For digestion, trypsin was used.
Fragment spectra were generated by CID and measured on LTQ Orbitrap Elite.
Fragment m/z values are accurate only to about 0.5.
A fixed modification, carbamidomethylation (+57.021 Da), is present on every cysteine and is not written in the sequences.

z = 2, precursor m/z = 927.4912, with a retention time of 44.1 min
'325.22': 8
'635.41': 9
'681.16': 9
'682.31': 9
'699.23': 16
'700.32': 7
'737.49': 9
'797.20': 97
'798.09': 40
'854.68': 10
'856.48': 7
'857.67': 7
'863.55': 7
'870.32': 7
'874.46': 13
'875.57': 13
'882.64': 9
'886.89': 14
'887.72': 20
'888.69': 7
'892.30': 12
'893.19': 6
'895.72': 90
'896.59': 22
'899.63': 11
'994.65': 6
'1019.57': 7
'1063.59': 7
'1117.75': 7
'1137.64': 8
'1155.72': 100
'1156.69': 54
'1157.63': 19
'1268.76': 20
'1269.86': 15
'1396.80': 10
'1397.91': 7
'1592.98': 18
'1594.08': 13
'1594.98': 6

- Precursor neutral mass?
  1852.968 Da, the result of (m/z minus 1.00728) times 2.

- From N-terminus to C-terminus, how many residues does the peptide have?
  Residues: 16.

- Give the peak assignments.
  682.31 = b6-NH3 | 699.23 = y12++ or b6 | 737.49 = y6 | 797.20 = y14++ | 854.68 = b15++ | 856.48 = y7-H2O | 874.46 = y7 | 1117.75 = b10 | 1137.64 = y10-H2O | 1155.72 = y10 | 1156.69 = y10 isotope | 1268.76 = y11 | 1269.86 = y11 isotope | 1396.80 = y12 | 1397.91 = y12 isotope | 1592.98 = y14 | 1594.08 = y14 isotope

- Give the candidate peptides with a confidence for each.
  NM(ox)PVQLPLAHSGWLFK
Estimated confidence: 99%

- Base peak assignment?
  It is y10 at m/z 1155.72: the last 10 residues (PLAHSGWLFK), charge 1+.

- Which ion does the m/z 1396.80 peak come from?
  You are looking at y12 at m/z 1396.80, which corresponds to the last 12 residues (QLPLAHSGWLFK), charge 1+.

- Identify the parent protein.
  DNA-directed RNA polymerase III subunit RPC4 (POLR3D, P05423), residues 175 to 190.